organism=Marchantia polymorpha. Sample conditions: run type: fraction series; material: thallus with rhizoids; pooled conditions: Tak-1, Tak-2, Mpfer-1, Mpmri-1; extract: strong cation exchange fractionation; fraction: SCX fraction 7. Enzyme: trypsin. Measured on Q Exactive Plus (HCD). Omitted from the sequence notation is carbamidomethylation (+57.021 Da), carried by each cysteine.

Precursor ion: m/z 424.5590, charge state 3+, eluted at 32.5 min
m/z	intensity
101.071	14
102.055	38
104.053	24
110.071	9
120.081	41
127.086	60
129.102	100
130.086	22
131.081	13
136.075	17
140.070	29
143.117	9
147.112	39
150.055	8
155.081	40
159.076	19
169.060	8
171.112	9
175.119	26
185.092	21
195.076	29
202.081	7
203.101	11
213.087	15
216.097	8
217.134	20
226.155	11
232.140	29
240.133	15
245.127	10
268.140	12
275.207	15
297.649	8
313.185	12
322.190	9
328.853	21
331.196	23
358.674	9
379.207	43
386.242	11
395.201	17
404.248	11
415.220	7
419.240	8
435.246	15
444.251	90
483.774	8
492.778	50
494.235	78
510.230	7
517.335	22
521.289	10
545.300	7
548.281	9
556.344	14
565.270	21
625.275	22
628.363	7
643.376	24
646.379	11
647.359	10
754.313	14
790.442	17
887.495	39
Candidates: {"ETGPPFSPKPSK": "99%"}
Modified residues: none
Theoretical neutral mass: 1270.6558 Da
Explained intensity: 43%
Cleavages seen: 8 of 11
From protein: Saposin B-type domain-containing protein (AXG93_3661s1150, A0A176VJN4)
Explained peaks: 147.112 [y1]; 331.196 [y3]; 556.344 [y5]; 643.376 [y6]; 322.190 [y6++]; 790.442 [y7]; 887.495 [y8]; 444.251 [y8++]; 492.778 [y9++]; 328.853 [y9+++]; 521.289 [y10++]; 129.102 [y1-H2O]; 130.086 [y1-NH3]; 313.185 [y3-H2O]; 435.246 [y8-H2O++]; 483.774 [y9-H2O++]; 213.087 [b2-H2O]; 102.055 [a1]; 203.101 [a2]; 120.081 [imm F]